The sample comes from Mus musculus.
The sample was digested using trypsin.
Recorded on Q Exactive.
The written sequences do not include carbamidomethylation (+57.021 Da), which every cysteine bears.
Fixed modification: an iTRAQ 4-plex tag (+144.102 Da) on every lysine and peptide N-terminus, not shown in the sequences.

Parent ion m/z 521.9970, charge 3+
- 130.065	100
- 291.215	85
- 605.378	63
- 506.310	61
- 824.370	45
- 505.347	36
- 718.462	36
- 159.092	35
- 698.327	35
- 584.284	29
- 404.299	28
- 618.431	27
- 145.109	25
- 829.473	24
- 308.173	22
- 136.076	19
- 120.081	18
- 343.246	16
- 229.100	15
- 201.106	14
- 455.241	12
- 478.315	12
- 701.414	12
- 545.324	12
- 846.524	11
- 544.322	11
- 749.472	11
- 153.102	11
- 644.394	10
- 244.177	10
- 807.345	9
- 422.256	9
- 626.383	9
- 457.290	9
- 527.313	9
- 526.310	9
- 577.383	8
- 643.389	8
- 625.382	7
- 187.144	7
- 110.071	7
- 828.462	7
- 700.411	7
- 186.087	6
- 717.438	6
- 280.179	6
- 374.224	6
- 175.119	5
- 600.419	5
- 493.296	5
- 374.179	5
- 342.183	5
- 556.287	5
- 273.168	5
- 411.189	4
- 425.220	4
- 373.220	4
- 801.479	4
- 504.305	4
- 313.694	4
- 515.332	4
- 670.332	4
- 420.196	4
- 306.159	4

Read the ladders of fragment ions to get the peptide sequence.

The precursor ion (m/z 521.9970, charge 3+) has a neutral mass of 1562.969 Da.

The y ladder begins at 19.018 (water plus a proton) and is read from the C-terminus:
y1 291.215: +272.197 = K(+144.10)
y2 404.299: +113.084 = L/I
y3 505.347: +101.048 = T
y4 618.431: +113.084 = L/I
y5 749.472: +131.041 = M
y6 846.524: +97.052 = P
The gap from the last y ion to the whole peptide (MH+) is 717.45, which corresponds to a gap that this step does not resolve

We read the b series from the N-terminus, starting from a proton (1.007):
b1 244.177: +243.170 = V with the terminal +144.10
b2 343.246: +99.069 = V
b3 506.310: +163.064 = Y
b4 605.378: +99.068 = V
b5 718.462: +113.084 = L/I

Calculated mass 1562.971 Da; matched peptide VVYVLPMLTIK. Telling L from I takes more than these masses.

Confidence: 99%
Ions assigned: immonium Y (136.08), intact tag (145.11), PM-CO internal (201.11), PM internal (229.10), b1 (244.18), y1 (291.22), LPM internal (342.18), b2 (343.25), y2 (404.30), a3 (478.32), y3 (505.35), b3 (506.31), a4 (577.38), y4-H2O (600.42), b4 (605.38), y4 (618.43), b5 (718.46), y5 (749.47), y6 (846.52)